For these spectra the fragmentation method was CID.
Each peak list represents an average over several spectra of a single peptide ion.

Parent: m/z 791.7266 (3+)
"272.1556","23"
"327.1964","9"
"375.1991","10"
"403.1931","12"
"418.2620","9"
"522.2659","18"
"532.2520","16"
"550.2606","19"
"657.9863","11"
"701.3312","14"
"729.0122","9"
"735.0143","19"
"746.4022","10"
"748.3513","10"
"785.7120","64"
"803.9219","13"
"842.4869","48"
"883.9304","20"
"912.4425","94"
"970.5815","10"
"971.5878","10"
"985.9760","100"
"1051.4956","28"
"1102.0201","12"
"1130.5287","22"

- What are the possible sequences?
  LGTMFGC[Carbamidomethyl]DMYNIKPDLVSIAK
Assignment confidence: near certain
Other contenders: none found

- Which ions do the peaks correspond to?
  y17^2 at 985.9760, y16^2 at 912.4425, p-H2O^3 at 785.7120, y8 at 842.4869, y18^2 at 1051.4956, b3 at 272.1556, y20^2 at 1130.5287, y15^2 at 883.9304, y19^3 at 735.0143, b5 at 550.2606, a5 at 522.2659, b5-H2O at 532.2520, y18^3 at 701.3312, y14^2 at 803.9219, b4 at 403.1931, y19^2 at 1102.0201, a4 at 375.1991, y9 M+1 at 971.5878, y9 at 970.5815, y13^2 at 746.4022, y4 at 418.2620